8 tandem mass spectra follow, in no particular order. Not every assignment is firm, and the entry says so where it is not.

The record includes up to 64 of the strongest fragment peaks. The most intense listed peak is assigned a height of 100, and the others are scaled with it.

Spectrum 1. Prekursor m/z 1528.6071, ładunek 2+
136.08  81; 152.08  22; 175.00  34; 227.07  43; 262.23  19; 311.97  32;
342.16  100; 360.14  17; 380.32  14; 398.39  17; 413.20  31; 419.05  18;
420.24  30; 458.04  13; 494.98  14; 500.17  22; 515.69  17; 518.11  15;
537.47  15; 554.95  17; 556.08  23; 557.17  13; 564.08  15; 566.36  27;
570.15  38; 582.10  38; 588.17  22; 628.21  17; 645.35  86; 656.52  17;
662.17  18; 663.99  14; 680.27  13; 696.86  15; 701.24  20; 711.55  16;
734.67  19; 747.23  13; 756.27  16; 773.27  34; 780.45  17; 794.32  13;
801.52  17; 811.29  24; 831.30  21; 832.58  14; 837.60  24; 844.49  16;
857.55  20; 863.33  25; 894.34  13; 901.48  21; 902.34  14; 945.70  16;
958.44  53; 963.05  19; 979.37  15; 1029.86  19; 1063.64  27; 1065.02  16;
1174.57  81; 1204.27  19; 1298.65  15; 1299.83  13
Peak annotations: no assignments
Proposed peptides: no peptide assigned

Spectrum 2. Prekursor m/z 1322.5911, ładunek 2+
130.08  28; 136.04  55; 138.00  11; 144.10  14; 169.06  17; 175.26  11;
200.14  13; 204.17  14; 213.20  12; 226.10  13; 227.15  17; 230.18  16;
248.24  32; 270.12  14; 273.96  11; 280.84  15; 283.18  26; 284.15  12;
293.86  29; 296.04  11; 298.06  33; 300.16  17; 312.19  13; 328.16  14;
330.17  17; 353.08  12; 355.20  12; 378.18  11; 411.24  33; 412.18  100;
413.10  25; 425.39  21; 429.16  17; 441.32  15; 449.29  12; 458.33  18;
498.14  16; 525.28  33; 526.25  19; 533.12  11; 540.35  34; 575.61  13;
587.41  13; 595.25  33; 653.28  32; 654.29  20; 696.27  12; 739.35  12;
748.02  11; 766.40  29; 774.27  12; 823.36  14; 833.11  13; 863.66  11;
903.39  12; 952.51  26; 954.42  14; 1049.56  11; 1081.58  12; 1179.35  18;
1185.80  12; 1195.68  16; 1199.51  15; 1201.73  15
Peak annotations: [(130.08, "y1-NH3"), (136.04, "imm(Y)"), (230.18, "y2-H2O"), (248.24, "y2"), (270.12, "a2"), (298.06, "b2"), (411.24, "y3"), (412.18, "b3"), (413.10, "b3 M+1"), (525.28, "b4"), (540.35, "y4"), (653.28, "y5"), (696.27, "b6-NH3"), (766.40, "y6"), (952.51, "y8"), (1081.58, "y9"), (1195.68, "y10")]
Proposed peptides:
1. (pyro)-QWNLTSPS(ph)EETLNEGEILEYTK (possible, 45%)
2. (pyro)-QWNLTS(ph)PSEETLNEGEILEYTK (unlikely, 30%)
3. (pyro)-QWNLTSPSEET(ph)LNEGEILEYTK (unlikely, 20%)
4. (pyro)-QWNLT(ph)SPSEETLNEGEILEYTK (unlikely, 5%)

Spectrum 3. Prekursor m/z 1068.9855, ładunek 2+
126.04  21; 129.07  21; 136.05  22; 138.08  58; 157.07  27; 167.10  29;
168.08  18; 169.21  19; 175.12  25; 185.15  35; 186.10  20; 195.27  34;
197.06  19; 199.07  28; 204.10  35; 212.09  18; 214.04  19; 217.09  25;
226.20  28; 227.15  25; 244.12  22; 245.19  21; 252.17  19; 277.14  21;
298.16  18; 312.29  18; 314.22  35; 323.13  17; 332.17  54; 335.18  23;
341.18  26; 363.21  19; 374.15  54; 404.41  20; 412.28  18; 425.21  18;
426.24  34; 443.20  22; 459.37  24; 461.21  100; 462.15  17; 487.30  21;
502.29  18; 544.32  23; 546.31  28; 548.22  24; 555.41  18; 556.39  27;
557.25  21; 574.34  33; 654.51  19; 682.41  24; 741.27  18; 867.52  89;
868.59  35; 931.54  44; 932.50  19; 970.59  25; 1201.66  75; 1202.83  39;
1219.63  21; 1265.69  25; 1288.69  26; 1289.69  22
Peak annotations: no assignments
Proposed peptides: not identified

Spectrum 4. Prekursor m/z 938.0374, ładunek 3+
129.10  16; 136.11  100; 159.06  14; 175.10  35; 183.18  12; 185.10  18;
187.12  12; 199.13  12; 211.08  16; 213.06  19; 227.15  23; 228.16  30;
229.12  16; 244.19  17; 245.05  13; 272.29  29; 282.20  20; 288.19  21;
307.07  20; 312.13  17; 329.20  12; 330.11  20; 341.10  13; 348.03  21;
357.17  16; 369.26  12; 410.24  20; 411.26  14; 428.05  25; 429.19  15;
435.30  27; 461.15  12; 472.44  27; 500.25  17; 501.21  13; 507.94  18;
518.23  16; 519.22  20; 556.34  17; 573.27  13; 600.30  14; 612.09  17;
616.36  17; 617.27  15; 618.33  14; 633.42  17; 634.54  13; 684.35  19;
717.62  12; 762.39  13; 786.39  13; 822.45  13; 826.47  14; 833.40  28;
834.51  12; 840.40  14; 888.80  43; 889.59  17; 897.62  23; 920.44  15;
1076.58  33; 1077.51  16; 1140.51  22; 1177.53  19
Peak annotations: no assignments
Proposed peptides: unknown

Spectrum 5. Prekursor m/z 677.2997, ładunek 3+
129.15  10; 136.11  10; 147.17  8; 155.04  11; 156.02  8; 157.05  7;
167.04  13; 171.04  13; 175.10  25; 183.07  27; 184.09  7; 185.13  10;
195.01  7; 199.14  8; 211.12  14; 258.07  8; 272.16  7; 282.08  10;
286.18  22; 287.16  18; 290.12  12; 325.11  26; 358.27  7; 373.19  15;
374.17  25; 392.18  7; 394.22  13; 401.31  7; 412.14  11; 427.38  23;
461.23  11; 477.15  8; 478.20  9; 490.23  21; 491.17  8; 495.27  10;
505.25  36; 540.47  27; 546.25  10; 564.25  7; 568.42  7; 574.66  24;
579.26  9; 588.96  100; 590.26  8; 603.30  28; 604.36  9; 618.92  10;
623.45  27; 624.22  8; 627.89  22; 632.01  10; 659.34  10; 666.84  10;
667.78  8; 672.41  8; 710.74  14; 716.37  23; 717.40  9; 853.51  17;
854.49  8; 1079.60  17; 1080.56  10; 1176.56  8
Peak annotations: [(175.10, "y1"), (183.07, "a2"), (211.12, "b2"), (272.16, "y2-H2O"), (290.12, "y2"), (325.11, "b3"), (394.22, "b4-H2O"), (401.31, "y3-H2O"), (412.14, "b4"), (427.38, "b9-H3PO4++ or y7++"), (490.23, "y4"), (491.17, "y4 M+1"), (495.27, "b5-H2O"), (540.47, "y9++ or b11-H3PO4++"), (588.96, "b11++"), (603.30, "y5"), (604.36, "y5 M+1"), (666.84, "y12-H3PO4++"), (672.41, "y11++"), (716.37, "y6"), (717.40, "y6 M+1"), (853.51, "y7 or y15++"), (1079.60, "y9"), (1080.56, "y9 M+1")]
Proposed peptides:
1. (pyro)-QVNSTSSPS(ph)PEHLLAEDR (probable, 90%)
2. (pyro)-QVNSTSS(ph)PSPEHLLAEDR (unlikely, 5%)
Error: -0.8 ppm
Matched intensity: 49%
Order taken from the database: Q1-V2, T5-S7, P8-S9, P10-E11, A15-E16

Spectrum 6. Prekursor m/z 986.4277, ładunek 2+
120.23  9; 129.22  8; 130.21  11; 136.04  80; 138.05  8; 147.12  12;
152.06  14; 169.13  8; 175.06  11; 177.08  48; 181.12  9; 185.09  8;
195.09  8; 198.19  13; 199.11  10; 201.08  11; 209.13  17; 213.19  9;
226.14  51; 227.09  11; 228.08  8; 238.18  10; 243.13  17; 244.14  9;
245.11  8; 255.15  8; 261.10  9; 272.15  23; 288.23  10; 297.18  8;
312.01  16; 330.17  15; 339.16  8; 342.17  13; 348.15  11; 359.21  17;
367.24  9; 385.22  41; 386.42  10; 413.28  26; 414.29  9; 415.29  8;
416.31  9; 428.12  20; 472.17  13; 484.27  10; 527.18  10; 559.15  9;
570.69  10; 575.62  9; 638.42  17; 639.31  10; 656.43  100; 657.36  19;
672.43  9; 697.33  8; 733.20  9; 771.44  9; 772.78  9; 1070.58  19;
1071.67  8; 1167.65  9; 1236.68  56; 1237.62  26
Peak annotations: [(120.23, "imm(F)"), (175.06, "y1"), (181.12, "a2"), (209.13, "b2"), (238.18, "a3"), (255.15, "y2-NH3"), (272.15, "y2"), (359.21, "y3"), (385.22, "a4"), (413.28, "b4"), (414.29, "b4 M+1"), (638.42, "b6 or y6-H2O"), (656.43, "y6"), (657.36, "y6 M+1"), (771.44, "y7"), (1070.58, "y10"), (1071.67, "y10 M+1"), (1236.68, "y12-H3PO4")]
Proposed peptides:
1. (pyro)-QPGFPQPS(ph)PSDDPSLSPR (probable, 95%)
Error: -0.1 ppm
Matched intensity: 39%
Order taken from the database: Q1-P2, G3-F4, P5-S8, P9-D11, P13-L15

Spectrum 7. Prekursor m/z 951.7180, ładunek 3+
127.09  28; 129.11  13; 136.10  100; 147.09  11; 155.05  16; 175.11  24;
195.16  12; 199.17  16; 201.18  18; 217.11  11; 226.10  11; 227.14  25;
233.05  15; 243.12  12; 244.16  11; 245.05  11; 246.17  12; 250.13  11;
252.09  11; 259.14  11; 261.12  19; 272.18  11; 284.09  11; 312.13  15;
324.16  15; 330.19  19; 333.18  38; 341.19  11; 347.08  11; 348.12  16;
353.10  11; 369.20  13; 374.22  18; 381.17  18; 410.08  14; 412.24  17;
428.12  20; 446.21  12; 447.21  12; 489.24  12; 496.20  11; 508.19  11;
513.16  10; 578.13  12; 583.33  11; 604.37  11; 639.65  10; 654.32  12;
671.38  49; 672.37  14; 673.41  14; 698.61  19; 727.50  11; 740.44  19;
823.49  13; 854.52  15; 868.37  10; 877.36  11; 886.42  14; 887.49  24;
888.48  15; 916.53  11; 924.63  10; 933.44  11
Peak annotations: no assignments
Proposed peptides: unknown

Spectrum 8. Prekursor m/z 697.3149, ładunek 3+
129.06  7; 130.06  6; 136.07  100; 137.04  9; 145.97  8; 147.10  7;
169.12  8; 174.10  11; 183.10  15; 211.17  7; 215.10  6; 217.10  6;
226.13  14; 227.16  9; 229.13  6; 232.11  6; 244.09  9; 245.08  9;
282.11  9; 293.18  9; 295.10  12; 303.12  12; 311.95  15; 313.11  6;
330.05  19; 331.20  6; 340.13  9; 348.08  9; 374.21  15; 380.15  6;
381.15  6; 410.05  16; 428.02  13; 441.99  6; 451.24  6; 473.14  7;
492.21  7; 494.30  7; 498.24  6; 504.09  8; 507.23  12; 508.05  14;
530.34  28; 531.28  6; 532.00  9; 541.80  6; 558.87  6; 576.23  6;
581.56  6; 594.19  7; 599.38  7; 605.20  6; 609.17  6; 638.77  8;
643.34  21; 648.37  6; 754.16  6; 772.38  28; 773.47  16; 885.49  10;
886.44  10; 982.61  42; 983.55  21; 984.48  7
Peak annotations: [(145.97, "a1"), (174.10, "b1"), (215.10, "y2-NH3"), (232.11, "y2"), (303.12, "b2 or y3"), (374.21, "y4"), (473.14, "y5"), (504.09, "b4"), (530.34, "y6"), (531.28, "y6 M+1"), (594.19, "b10-H2O++"), (643.34, "y7"), (772.38, "y8"), (773.47, "y8 M+1"), (885.49, "y9"), (982.61, "y10"), (983.55, "y10 M+1")]
Proposed peptides:
1. (ac)-MENSPDS(ph)PQPLELGVAAGR (probable, 90%)
2. (ac)-MENS(ph)PDSPQPLELGVAAGR (unlikely, 10%)
Error: +2.0 ppm
Matched intensity: 34%
Order taken from the database: E2-S4, P5-Q9, G18-R19

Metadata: Organism(s): Mus musculus. Spectra were acquired on Orbitrap Fusion Lumos. The fragment scans are low resolution (about ±0.5 m/z).